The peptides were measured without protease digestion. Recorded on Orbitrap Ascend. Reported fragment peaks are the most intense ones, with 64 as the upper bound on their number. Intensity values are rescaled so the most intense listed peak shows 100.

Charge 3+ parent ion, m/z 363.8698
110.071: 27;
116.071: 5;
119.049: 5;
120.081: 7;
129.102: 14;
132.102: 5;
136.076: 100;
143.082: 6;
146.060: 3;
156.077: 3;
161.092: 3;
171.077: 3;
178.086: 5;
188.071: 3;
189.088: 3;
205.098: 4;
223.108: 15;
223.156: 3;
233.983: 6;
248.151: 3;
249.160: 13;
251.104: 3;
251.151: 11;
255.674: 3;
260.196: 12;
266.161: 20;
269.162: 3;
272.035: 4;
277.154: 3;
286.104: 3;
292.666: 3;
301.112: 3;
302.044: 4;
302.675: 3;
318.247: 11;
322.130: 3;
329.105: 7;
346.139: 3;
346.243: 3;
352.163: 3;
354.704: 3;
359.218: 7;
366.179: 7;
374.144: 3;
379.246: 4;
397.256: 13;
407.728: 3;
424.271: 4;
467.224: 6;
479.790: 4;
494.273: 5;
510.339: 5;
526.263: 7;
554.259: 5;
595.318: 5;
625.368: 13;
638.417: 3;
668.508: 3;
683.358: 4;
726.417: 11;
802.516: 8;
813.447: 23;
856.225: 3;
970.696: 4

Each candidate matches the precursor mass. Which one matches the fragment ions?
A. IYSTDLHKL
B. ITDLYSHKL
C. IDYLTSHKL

IYSTDLHKL, labeled A. The matched b and y ions number 9 for A, 3 for B and 3 for C.

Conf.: 99%
Marked peaks:
136.076  Y immonium
110.071  H immonium
813.447  y7
266.161  internal HK
223.108  internal YS-CO
249.160  a2
397.256  y3
625.368  y5
260.196  y2
726.417  y6
251.151  internal LH
366.179  internal DLH
467.224  internal TDLH
510.339  y4
132.102  y1
494.273  internal DLHK
379.246  y3-H2O
171.077  internal ST-H2O
354.704  y6-H2O^2+
223.156  internal LH-CO
251.104  internal YS
189.088  internal ST
255.674  y4^2+
161.092  internal ST-CO
277.154  b2